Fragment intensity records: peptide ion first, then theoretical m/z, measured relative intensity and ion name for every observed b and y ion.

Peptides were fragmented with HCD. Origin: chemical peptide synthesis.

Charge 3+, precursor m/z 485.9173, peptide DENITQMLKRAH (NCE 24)
[156.077, 14] "y1+" / [245.077, 29] "b2+" / [312.701, 1] "y5++" / [359.120, 11] "b3+" / [378.221, 1] "y6++" / [383.215, 1] "y3+" / [442.250, 5] "y7++" / [472.204, 2] "b4+" / [492.774, 52] "y8++" / [549.316, 30] "y9++"
[606.338, 100] "y10++" / [624.394, 1] "y5+" / [670.859, 3] "y11++" / [755.435, 3] "y6+" / [883.493, 1] "y7+"

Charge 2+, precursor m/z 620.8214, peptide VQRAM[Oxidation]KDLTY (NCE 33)
[182.081, 98] "y1+" / [228.134, 15] "b2+" / [283.129, 89] "y2+" / [384.235, 19] "b3+" / [423.219, 80] "b7++" / [479.761, 54] "b8++" / [530.284, 42] "b9++" / [602.308, 34] "b5+" / [730.403, 25] "b6+" / [845.430, 100] "b7+"
[958.514, 35] "b8+"

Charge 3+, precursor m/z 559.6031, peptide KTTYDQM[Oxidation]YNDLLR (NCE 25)
[175.119, 22] "y1+" / [201.147, 1] "y3++" / [230.150, 8] "b2+" / [288.203, 25] "y2+" / [305.148, 2] "b5++" / [315.682, 6] "y5++" / [331.198, 8] "b3+" / [369.177, 24] "b6++" / [397.214, 14] "y6++" / [401.287, 32] "y3+"
[442.695, 63] "b7++" / [470.731, 20] "y7++" / [494.261, 14] "b4+" / [516.314, 69] "y4+" / [524.226, 5] "b8++" / [534.761, 9] "y8++" / [581.248, 5] "b9++" / [592.274, 7] "y9++" / [609.288, 35] "b5+" / [630.357, 100] "y5+"
[638.761, 11] "b10++" / [673.806, 5] "y10++" / [724.330, 3] "y11++" / [737.346, 48] "b6+" / [793.420, 81] "y6+" / [884.382, 30] "b7+" / [940.456, 12] "y7+" / [1047.445, 5] "b8+" / [1276.515, 2] "b10+"

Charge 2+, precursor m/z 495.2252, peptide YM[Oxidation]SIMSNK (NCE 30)
[147.113, 21] "y1+" / [261.156, 11] "y2+" / [311.106, 24] "b2+" / [348.188, 25] "y3+" / [398.138, 10] "b3+" / [413.694, 4] "y7++" / [479.228, 32] "y4+" / [592.312, 9] "y5+" / [679.344, 100] "y6+" / [826.380, 20] "y7+"

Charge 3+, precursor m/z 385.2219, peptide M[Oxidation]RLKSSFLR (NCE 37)
[175.119, 92] "y1+" / [218.139, 3] "y3++" / [288.203, 73] "y2+" / [304.144, 29] "b2+" / [316.681, 5] "b5++" / [417.228, 10] "b3+" / [435.271, 80] "y3+" / [503.811, 4] "y8++" / [522.303, 100] "y4+" / [545.323, 8] "b4+"
[609.336, 98] "y5+" / [737.430, 5] "y6+"

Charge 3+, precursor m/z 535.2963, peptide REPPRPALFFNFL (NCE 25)
[132.102, 11] "y1+" / [279.170, 9] "y2+" / [286.151, 2] "b2+" / [318.682, 1] "b5++" / [393.213, 1] "y3+" / [459.269, 8] "b8++" / [532.804, 43] "b9++" / [606.338, 21] "b10++" / [663.359, 100] "b11++" / [736.893, 35] "b12++"

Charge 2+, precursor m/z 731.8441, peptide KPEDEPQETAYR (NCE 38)
[175.119, 15] "y1+" / [226.155, 12] "b2+" / [338.182, 5] "y2+" / [355.198, 3] "b3+" / [409.219, 4] "y3+" / [432.714, 3] "y7++" / [470.225, 6] "b4+" / [510.267, 16] "y4+" / [599.267, 6] "b5+" / [639.310, 6] "y5+"
[667.797, 8] "y11++" / [767.368, 5] "y6+" / [864.421, 100] "y7+" / [953.421, 1] "b8+" / [993.464, 36] "y8+" / [1108.491, 36] "y9+" / [1125.506, 1] "b10+" / [1237.533, 31] "y10+" / [1334.586, 61] "y11+"

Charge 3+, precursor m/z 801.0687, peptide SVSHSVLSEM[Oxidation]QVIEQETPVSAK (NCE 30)
[147.113, 32] "y1+" / [187.108, 10] "b2+" / [218.150, 8] "y2+" / [305.182, 27] "y3+" / [411.199, 7] "b4+" / [430.230, 16] "y8++" / [498.231, 19] "b5+" / [501.303, 100] "y5+" / [537.250, 19] "b10++" / [597.299, 37] "b6+"
[601.280, 26] "b11++" / [602.351, 37] "y6+" / [650.814, 11] "b12++" / [710.383, 55] "b7+" / [731.393, 22] "y7+" / [797.415, 20] "b8+" / [802.895, 9] "y14++" / [859.452, 26] "y8+" / [900.428, 16] "b16++" / [926.458, 24] "b9+"
[988.495, 46] "y9+" / [1073.493, 30] "b10+" / [1101.579, 59] "y10+" / [1201.552, 19] "b11+" / [1475.741, 13] "y13+"

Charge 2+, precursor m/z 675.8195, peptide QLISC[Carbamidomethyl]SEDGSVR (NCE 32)
[175.119, 10] "y1+" / [242.150, 33] "b2+" / [274.187, 2] "y2+" / [355.234, 15] "b3+" / [361.219, 2] "y3+" / [418.241, 38] "y4+" / [442.266, 2] "b4+" / [455.190, 5] "y8++" / [498.706, 2] "y9++" / [533.268, 13] "y5+"
[555.248, 1] "y10++" / [602.297, 1] "b5+" / [611.790, 1] "y11++" / [662.310, 12] "y6+" / [749.342, 40] "y7+" / [818.371, 1] "b7+" / [909.373, 27] "y8+" / [996.405, 100] "y9+" / [1109.489, 55] "y10+" / [1222.573, 4] "y11+"

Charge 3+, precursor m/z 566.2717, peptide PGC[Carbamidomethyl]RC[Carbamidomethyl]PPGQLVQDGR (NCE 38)
[155.081, 20] "b2+" / [175.119, 37] "y1+" / [232.140, 100] "y2+" / [315.112, 9] "b3+" / [316.126, 30] "b5++" / [347.167, 30] "y3+" / [364.652, 29] "b6++" / [413.178, 7] "b7++" / [471.213, 16] "b4+" / [475.226, 54] "y4+"
[505.718, 45] "b9++" / [574.294, 50] "y5+" / [631.244, 12] "b5+" / [687.378, 30] "y6+" / [800.378, 17] "y14++" / [815.437, 8] "y7+" / [872.458, 16] "y8+" / [882.371, 28] "b8+" / [969.511, 14] "y9+" / [1010.430, 21] "b9+"

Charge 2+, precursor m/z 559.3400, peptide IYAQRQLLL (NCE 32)
[132.102, 7] "y1+" / [245.186, 12] "y2+" / [277.155, 20] "b2+" / [348.192, 2] "b3+" / [380.709, 13] "b6++" / [437.251, 5] "b7++" / [476.250, 1] "b4+" / [632.352, 5] "b5+" / [642.430, 8] "y5+" / [760.410, 30] "b6+"
[770.488, 15] "y6+" / [841.525, 100] "y7+" / [873.494, 45] "b7+" / [986.578, 10] "b8+" / [1004.589, 35] "y8+"

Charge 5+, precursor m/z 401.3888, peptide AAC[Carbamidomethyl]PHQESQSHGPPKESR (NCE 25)
[143.081, 15] "b2+" / [262.151, 12] "y2+" / [303.112, 4] "b3+" / [303.163, 2] "y8+++" / [357.201, 7] "y6++" / [385.711, 11] "y7++" / [391.194, 20] "y3+" / [403.871, 4] "y11+++" / [454.241, 10] "y8++" / [497.757, 16] "y9++"
[519.289, 4] "y4+" / [535.257, 38] "y14+++" / [561.786, 3] "y10++" / [567.608, 100] "y15+++" / [605.302, 11] "y11++" / [616.341, 8] "y5+" / [620.952, 10] "y16+++" / [669.823, 7] "y12++" / [713.394, 7] "y6+" / [733.853, 13] "y13++"
[770.416, 9] "y7+" / [802.382, 3] "y14++"

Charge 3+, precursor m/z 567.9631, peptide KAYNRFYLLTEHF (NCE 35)
[166.086, 33] "y1+" / [200.139, 5] "b2+" / [303.145, 100] "y2+" / [317.177, 4] "b5++" / [363.203, 4] "b3+" / [432.188, 10] "y3+" / [472.243, 11] "b7++" / [528.785, 19] "b8++" / [533.235, 22] "y4+" / [585.327, 11] "b9++"
[613.322, 4] "y9++" / [633.347, 4] "b5+" / [635.851, 7] "b10++" / [646.320, 21] "y5+" / [670.343, 9] "y10++" / [700.372, 8] "b11++" / [751.875, 29] "y11++" / [759.404, 8] "y6+" / [787.394, 68] "y12++" / [922.467, 3] "y7+"
[943.478, 4] "b7+" / [1056.562, 9] "b8+"

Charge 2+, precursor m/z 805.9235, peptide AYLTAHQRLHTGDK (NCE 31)
[147.113, 7] "y1+" / [235.108, 47] "b2+" / [262.140, 5] "y2+" / [319.161, 25] "y3+" / [348.192, 17] "b3+" / [420.209, 49] "y4+" / [449.239, 11] "b4+" / [520.277, 4] "b5+" / [527.793, 3] "b9++" / [546.289, 14] "y9++"
[557.268, 22] "y5+" / [581.807, 12] "y10++" / [596.323, 11] "b10++" / [632.331, 33] "y11++" / [646.847, 11] "b11++" / [657.336, 13] "b6+" / [670.352, 10] "y6+" / [675.357, 11] "b12++" / [688.873, 34] "y12++" / [732.871, 100] "b13++"
[770.405, 12] "y13++" / [785.394, 13] "b7+" / [826.453, 20] "y7+" / [941.495, 16] "b8+" / [954.512, 28] "y8+" / [1054.579, 20] "b9+" / [1091.570, 36] "y9+" / [1162.608, 22] "y10+" / [1191.638, 25] "b10+" / [1263.655, 25] "y11+"
[1292.686, 4] "b11+" / [1376.739, 8] "y12+" / [1464.734, 2] "b13+"